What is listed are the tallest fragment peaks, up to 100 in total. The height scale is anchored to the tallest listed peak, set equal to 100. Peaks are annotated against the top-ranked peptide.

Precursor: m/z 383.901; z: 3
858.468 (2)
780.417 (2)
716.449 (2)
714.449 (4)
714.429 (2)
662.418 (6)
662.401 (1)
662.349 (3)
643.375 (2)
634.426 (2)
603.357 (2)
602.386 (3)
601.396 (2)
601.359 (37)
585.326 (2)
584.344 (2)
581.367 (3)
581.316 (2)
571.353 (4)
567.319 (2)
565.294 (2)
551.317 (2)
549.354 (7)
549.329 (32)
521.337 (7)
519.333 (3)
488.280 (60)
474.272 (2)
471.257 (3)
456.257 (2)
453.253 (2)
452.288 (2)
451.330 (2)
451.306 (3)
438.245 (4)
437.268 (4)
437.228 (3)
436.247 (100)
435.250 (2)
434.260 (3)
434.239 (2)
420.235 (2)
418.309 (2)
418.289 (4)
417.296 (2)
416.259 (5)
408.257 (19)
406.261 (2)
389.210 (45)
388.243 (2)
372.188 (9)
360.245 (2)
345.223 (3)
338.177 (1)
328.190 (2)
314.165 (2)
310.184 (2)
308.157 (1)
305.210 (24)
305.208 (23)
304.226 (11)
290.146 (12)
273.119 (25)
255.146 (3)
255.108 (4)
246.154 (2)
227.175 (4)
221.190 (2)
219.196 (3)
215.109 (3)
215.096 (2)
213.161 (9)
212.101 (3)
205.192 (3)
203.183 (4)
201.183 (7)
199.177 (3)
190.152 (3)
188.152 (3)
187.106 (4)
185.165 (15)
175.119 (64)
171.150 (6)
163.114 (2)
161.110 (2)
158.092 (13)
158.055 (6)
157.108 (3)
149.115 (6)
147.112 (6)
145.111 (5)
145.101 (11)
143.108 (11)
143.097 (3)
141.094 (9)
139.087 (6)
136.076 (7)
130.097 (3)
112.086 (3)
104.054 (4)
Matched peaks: {"immonium M": 104.05, "immonium R-NH3": 112.09, "y1-H2O": 157.11, "y1-NH3": 158.09, "y1": 175.12, "internal-LV-CO": 185.17, "internal-LV": 213.16, "internal-IL": 227.18, "y2-NH3": 273.12, "y2": 290.15, "intact tag": 305.21, "y3-NH3": 372.19, "y3": 389.21, "a1": 408.26, "b1": 436.25, "y4-NH3": 471.26, "y4": 488.28, "a2": 521.34, "b2": 549.33, "y5-NH3": 584.34, "y5": 601.36, "a3": 634.43, "b3": 662.42, "y6": 714.45}
Call: [+304.2054]-MILVVDR
How sure: 99%
Modifications: an iTRAQ 8-plex tag on the N-terminus; Chemical formula: C44[13C]7H92N13[15N]O13S; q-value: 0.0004; Organism: Felis catus; Measured neutral mass: 1148.681 Da

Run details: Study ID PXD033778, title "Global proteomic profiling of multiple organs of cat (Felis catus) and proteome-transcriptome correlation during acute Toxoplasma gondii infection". Taxon: Felis catus. Recorded for this sample: time: 7 days post-infection. Enzymatic digestion was performed using trypsin. Note that the instrument was TripleTOF 5600.